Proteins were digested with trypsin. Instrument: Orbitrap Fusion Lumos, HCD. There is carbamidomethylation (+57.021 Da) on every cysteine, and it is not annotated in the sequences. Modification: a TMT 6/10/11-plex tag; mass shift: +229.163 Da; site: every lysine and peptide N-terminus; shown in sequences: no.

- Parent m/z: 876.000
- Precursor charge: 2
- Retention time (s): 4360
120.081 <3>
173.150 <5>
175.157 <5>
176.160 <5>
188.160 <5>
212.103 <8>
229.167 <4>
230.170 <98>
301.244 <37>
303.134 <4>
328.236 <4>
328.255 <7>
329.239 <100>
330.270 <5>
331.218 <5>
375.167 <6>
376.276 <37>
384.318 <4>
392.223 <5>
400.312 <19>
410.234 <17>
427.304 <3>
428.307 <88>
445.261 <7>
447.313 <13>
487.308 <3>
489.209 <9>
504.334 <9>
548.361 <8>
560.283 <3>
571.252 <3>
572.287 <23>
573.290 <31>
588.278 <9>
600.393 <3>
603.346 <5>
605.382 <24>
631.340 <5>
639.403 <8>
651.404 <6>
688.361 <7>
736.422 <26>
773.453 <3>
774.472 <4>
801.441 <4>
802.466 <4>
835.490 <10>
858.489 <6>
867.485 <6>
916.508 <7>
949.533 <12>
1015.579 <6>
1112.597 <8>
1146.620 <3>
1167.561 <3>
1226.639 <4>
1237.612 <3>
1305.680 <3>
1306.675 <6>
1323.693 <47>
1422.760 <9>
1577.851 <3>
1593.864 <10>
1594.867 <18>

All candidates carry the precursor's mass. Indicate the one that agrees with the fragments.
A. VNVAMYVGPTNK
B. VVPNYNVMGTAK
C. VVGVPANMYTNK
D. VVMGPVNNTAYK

B: VVPNYNVMGTAK. In terms of matched b and y ions, the counts are 3 for A, 18 for B, 6 for C and 5 for D.

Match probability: 0.99
Annotated peaks: int PN 212.103, tag ion 230.170, a1 301.244, b1 329.239, int PNY 375.167, y1 376.276, a2 400.312, b2 428.307, y2 447.313, int PNYN 489.209, y3 548.361, int PNYNV 588.278, y4 605.382, b4 639.403, y5 736.422, a5 774.472, b5 802.466, y6 835.490, precursor-NH3 2+ 867.485, b6 916.508, y7 949.533, b7 1015.579, y8 1112.597, b8 1146.620, y9 1226.639, y10-H2O 1305.680, y10-NH3 1306.675, y10 1323.693, y11 1422.760